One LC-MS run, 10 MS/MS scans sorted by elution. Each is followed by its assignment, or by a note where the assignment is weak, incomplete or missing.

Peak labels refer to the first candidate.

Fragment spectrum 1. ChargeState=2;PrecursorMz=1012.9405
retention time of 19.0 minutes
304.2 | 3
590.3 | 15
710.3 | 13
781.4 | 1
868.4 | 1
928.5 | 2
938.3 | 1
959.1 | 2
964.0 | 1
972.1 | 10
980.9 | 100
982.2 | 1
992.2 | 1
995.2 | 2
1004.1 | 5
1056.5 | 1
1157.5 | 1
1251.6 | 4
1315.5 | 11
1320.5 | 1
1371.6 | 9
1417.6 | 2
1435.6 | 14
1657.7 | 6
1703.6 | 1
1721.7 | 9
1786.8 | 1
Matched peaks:
  304.2 y2
  590.3 y5
  710.3 b4
  781.4 b5
  868.4 y7
  928.5 b6
  1004.1 prec-H2O(2+)
  1056.5 b7
  1157.5 b8
  1315.5 y11
  1320.5 b9
  1417.6 b10-H2O
  1435.6 b10
  1721.7 b13
Hits:
  [TMT6plex]-TYTDAM[Oxidation]QTYN[Deamidated]GNDER (confidence 0.99)
Taxon: Homo sapiens

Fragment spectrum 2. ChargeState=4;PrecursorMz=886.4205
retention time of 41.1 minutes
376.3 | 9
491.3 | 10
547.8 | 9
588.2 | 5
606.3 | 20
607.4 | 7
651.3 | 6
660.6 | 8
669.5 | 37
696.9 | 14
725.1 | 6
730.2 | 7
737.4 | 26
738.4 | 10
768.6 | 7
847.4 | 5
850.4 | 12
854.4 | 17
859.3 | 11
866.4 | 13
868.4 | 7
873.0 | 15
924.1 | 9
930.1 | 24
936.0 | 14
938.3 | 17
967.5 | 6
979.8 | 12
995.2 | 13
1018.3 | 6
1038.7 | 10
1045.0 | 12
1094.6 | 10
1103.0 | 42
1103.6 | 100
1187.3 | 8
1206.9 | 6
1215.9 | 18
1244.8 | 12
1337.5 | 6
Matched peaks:
  376.3 y1
  491.3 y2 or b3
  606.3 y3
  607.4 y3+i
  651.3 a5
  669.5 y10(2+)
  737.4 y4
  738.4 y4+i
  866.4 y5
  967.5 y6
  995.2 b19(2+)
  1038.7 b20(2+)
  1103.0 b21(2+)
  1187.3 b23(2+)
  1215.9 y21(2+)
  1244.8 b24(2+)
  1337.5 y10
Hits:
  [TMT6plex]-SSSSTTASSSPSTVIHGANSEPADSTEMDDK[TMT6plex] selected as M+1 (confidence 0.90)
Taxon: Homo sapiens

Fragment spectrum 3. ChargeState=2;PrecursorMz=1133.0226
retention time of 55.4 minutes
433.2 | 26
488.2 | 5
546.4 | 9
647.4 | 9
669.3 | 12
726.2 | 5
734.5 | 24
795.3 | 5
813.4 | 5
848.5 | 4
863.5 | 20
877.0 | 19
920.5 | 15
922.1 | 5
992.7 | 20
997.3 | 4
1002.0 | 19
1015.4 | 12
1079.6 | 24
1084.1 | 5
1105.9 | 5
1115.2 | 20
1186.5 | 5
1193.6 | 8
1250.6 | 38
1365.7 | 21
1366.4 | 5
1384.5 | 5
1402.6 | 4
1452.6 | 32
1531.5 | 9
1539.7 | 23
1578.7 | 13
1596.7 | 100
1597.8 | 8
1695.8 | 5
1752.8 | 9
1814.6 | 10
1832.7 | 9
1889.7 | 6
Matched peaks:
  433.2 y2
  546.4 y3
  647.4 y4
  669.3 b6
  726.2 b7
  734.5 y5
  795.3 b8-H2O
  813.4 b8
  848.5 y15(2+)
  863.5 y6
  877.0 y16(2+)
  920.5 y17(2+)
  992.7 y7
  997.3 b10-H2O
  1002.0 y18(2+)
  1015.4 b10
  1079.6 y8
  1186.5 b12
  1193.6 y9
  1250.6 y10
  1365.7 y11
  1384.5 b14-H2O
  1402.6 b14
  1452.6 y12
  1531.5 b15
  1539.7 y13
  1578.7 y14-H2O
  1596.7 y14
  1597.8 y14+i
  1695.8 y15
  1752.8 y16
  1814.6 b18-H2O
  1832.7 b18
  1889.7 b19
Hits:
  FDYSGVGSSDGNSEESTLGK[TMT6plex] (confidence 0.99)
Taxon: Homo sapiens

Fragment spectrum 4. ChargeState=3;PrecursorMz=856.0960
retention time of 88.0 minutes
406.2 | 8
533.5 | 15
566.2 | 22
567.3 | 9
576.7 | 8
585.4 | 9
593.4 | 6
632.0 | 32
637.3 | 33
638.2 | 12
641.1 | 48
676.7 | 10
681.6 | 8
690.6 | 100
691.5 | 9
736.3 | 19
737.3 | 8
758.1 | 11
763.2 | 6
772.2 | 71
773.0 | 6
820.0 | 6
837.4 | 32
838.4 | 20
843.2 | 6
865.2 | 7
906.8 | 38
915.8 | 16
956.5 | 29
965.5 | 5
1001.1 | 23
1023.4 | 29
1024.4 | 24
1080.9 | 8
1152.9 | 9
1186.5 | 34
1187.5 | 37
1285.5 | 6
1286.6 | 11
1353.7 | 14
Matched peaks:
  406.2 y4
  533.5 b7(2+)
  566.2 y5
  567.3 y5+i
  576.7 b8(2+)
  593.4 b3
  637.3 y6
  638.2 y6+i
  641.1 b9(2+)
  681.6 b10-H2O(2+)
  690.6 b10(2+)
  736.3 y7
  737.3 y7+i
  772.2 b11(2+)
  837.4 y8
  838.4 y8+i
  865.2 b12(2+)
  915.8 b13(2+)
  956.5 b14-NH3(2+) or b14-H2O(2+)
  1023.4 y9
  1024.4 y9+i
  1080.9 b16(2+)
  1152.9 b18(2+)
  1186.5 y10
  1285.5 y11
Hits:
  [TMT6plex]-ILHQTQDSQVYWTVAC[Carbamidomethyl]GSSR selected as M+1 (confidence 0.90)
  [TMT6plex]-ILHQTQDSQ[Deamidated]VYWTVAC[Carbamidomethyl]GSSR (confidence 0.05)
The extra dalton could be deamidation or an isotope peak.
Taxon: Homo sapiens

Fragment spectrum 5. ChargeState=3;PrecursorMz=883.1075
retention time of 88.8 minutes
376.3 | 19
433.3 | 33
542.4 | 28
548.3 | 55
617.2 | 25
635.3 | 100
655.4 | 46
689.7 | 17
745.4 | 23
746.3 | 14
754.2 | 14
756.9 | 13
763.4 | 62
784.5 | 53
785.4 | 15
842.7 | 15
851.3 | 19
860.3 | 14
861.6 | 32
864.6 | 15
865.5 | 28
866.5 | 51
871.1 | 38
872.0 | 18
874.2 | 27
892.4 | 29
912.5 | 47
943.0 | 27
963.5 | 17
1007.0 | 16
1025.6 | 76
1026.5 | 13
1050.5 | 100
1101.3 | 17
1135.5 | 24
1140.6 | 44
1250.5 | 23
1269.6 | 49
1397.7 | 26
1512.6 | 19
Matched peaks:
  376.3 y1
  433.3 y2
  542.4 b3
  548.3 y3
  635.3 y4
  655.4 b4
  689.7 y11(2+)
  745.4 y5-H2O or y12-H2O(2+)
  754.2 y12(2+)
  756.9 b11(2+)
  763.4 y5
  784.5 b5
  892.4 y6
  912.5 b6
  943.0 b15(2+)
  963.5 y7
  1007.0 b16(2+)
  1025.6 b7
  1026.5 b7+i
  1050.5 b17(2+)
  1135.5 y9
  1140.6 b8
  1250.5 y10
  1269.6 b9
  1397.7 b10
  1512.6 b11
Hits:
  [TMT6plex]-QLALEQLDEQDGDAEQSN[Deamidated]GK[TMT6plex] (confidence 0.98)
Taxon: Homo sapiens

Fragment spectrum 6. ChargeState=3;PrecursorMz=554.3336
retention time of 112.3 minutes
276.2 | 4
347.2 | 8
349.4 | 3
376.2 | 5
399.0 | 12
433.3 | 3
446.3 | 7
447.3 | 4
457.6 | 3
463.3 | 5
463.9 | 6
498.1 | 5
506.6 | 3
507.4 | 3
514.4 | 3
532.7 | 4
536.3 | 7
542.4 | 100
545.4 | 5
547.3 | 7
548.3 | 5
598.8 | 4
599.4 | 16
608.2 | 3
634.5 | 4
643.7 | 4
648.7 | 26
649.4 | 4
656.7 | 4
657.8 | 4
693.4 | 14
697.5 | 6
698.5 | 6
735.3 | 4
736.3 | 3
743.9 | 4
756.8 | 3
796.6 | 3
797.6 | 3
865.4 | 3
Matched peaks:
  276.2 y2
  347.2 y3
  399.0 b5(2+)
  446.3 y4
  463.3 b6(2+)
  547.3 y5
  648.7 b10-H2O(2+)
  693.4 b11(2+)
  697.5 b4
  735.3 y7
  796.6 b5
Hits:
  [TMT6plex]-QLLLVESTTVATR selected as M+1 (confidence 0.98)
Taxon: Homo sapiens

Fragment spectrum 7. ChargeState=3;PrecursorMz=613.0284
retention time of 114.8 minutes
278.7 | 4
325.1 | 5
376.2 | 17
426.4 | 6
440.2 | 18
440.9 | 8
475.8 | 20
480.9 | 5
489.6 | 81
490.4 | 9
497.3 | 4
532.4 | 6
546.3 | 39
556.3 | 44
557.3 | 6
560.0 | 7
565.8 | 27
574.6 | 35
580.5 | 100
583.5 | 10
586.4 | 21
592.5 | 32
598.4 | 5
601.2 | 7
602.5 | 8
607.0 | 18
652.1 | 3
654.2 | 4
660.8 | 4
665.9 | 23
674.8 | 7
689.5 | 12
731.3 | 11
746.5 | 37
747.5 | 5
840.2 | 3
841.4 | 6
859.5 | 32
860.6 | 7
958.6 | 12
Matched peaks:
  278.7 b3-H3PO4(2+)
  376.2 y1 or b4(2+)
  440.2 b5(2+)
  440.9 b6-H3PO4(2+)
  480.9 b6-H2O(2+)
  489.6 b6(2+) or y2
  497.3 b7-H3PO4(2+)
  546.3 b7(2+)
  556.3 b3-H3PO4
  557.3 b3-H3PO4+i
  565.8 b8-H2O(2+)
  574.6 b8(2+)
  580.5 prec-H3PO4(3+)
  583.5 y9-H2O(2+)
  592.5 y9(2+)
  602.5 y3
  607.0 prec-H2O(3+)
  654.2 b3
  665.9 b10-H2O(2+)
  674.8 b10(2+)
  689.5 y4
  731.3 b11(2+)
  746.5 y5
  747.5 y5+i
  859.5 y6
  860.6 y6+i
  958.6 y7
Hits:
  [TMT6plex]-RTS[Phospho]PQVLGSILK[TMT6plex] (confidence 0.90)
  [TMT6plex]-RT[Phospho]SPQVLGSILK[TMT6plex] (confidence 0.10)
These differ only in where the modification sits.
Taxon: Homo sapiens

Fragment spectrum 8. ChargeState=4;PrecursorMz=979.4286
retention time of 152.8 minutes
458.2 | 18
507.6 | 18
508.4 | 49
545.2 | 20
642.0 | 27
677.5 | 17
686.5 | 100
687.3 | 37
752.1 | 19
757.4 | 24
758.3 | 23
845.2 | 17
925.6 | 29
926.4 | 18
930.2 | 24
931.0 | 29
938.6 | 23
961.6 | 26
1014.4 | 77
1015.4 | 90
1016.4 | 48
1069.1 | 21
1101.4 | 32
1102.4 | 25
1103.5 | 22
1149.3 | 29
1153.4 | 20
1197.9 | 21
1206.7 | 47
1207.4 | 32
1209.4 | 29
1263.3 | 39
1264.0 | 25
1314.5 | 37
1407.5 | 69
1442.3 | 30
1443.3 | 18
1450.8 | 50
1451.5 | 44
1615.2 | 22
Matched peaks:
  458.2 y4 or b2
  507.6 y9(2+)
  545.2 b3
  686.5 y6
  687.3 y6+i
  757.4 y7 or b5
  930.2 y16(2+)
  1014.4 y9
  1069.1 y18(2+)
  1101.4 y10
  1102.4 y10+i
  1149.3 y19(2+)
  1197.9 y20-NH3(2+) or y20-H2O(2+)
  1206.7 y20(2+)
  1263.3 y21(2+)
  1314.5 b22(2+)
  1407.5 b23(2+)
  1450.8 b24(2+)
Hits:
  [TMT6plex]-NNSPDGNTDSSALDC[Carbamidomethyl]YNPMTN[Deamidated]QWSPC[Carbamidomethyl]APMSVPR selected as M+1 (confidence 0.30)
  [TMT6plex]-NNSPDGNTDSSALDC[Carbamidomethyl]YN[Deamidated]PMTNQWSPC[Carbamidomethyl]APMSVPR selected as M+1 (confidence 0.25)
  [TMT6plex]-NNSPDGNTDSSALDC[Carbamidomethyl]YNPMTNQWSPC[Carbamidomethyl]APMSVPR selected as M+2 (confidence 0.10)
  [TMT6plex]-NNSPDGNTDSSALDC[Carbamidomethyl]YNPMTNQ[Deamidated]WSPC[Carbamidomethyl]APMSVPR selected as M+1 (confidence 0.05)
The extra dalton could be deamidation or an isotope peak.

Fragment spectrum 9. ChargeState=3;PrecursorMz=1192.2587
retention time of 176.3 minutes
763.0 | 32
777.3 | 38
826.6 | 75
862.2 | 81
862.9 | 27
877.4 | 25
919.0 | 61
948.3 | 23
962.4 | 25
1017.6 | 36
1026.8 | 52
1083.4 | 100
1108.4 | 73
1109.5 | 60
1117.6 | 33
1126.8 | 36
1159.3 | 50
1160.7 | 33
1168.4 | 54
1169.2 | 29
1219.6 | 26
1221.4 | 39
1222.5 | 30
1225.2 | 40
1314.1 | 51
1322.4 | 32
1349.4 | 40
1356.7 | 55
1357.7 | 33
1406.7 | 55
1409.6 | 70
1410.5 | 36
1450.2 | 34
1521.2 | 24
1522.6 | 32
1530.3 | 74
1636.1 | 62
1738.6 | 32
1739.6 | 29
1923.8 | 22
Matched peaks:
  763.0 y6
  826.6 b13(2+) or y14(2+)
  862.2 b14(2+)
  877.4 y7
  948.3 y8
  962.4 b16(2+) or y17(2+)
  1026.8 b17(2+)
  1083.4 b18(2+)
  1108.4 y9
  1126.8 b19(2+)
  1219.6 b9
  1221.4 y10
  1222.5 y10+i
  1314.1 b22(2+)
  1322.4 y11
  1349.4 b23(2+)
  1356.7 b10
  1357.7 b10+i
  1406.7 b24(2+)
  1409.6 y12
  1410.5 y12+i
  1450.2 b25(2+)
  1521.2 b26-NH3(2+) or b26-H2O(2+)
  1522.6 y13
  1636.1 b28(2+)
  1738.6 y15
  1739.6 y15+i
Hits:
  [TMT6plex]-LYQNSPLSSHPVVALSELSTLC[Carbamidomethyl]ANSC[Carbamidomethyl]PDER selected as M+1 (confidence 0.60)
  [TMT6plex]-LYQN[Deamidated]SPLSSHPVVALSELSTLC[Carbamidomethyl]ANSC[Carbamidomethyl]PDER (confidence 0.30)
  [TMT6plex]-LYQ[Deamidated]NSPLSSHPVVALSELSTLC[Carbamidomethyl]ANSC[Carbamidomethyl]PDER (confidence 0.05)
The extra dalton could be deamidation or an isotope peak.
Taxon: Homo sapiens

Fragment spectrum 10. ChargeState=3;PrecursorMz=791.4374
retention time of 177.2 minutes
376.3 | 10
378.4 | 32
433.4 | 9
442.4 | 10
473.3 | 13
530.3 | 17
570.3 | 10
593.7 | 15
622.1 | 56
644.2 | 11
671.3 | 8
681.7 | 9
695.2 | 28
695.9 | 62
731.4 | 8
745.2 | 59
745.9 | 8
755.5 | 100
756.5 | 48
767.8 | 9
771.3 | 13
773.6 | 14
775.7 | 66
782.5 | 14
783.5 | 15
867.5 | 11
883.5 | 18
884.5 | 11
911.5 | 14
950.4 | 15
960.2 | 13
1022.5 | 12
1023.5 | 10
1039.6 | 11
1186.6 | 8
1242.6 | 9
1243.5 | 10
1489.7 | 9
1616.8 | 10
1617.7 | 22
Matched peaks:
  376.3 y1
  378.4 y5(2+)
  442.4 y6(2+)
  473.3 y2
  530.3 y3
  593.7 y9(2+)
  622.1 b8(2+)
  695.2 b9(2+)
  731.4 b4
  745.2 b10(2+)
  755.5 y5
  756.5 y5+i
  883.5 y6
  884.5 y6+i
  950.4 b14(2+)
  1022.5 b6
  1186.6 y9
  1242.6 b8
  1616.8 b11
Hits:
  [TMT6plex]-ITTWYQYGFVQPQGPK[TMT6plex] selected as M+1 (confidence 0.90)
  [TMT6plex]-ITTWYQ[Deamidated]YGFVQPQGPK[TMT6plex] (confidence 0.05)
The extra dalton could be deamidation or an isotope peak.
Taxon: Homo sapiens

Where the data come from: Organism: Homo sapiens. The sample: run type: fraction series; strain: Jurkat; material: cells; health: T-cell acute lymphoblastic leukemia cell line; time: 4 hours; tmt channels: vehicle (DMSO) x3, ALV1 1 µM, ALV2 1 µM; fraction: 4. Proteolysis was carried out with trypsin. Instrument and fragmentation method: Orbitrap Fusion Lumos, CID. Low-resolution MS/MS; allow 0.5 m/z on fragment masses.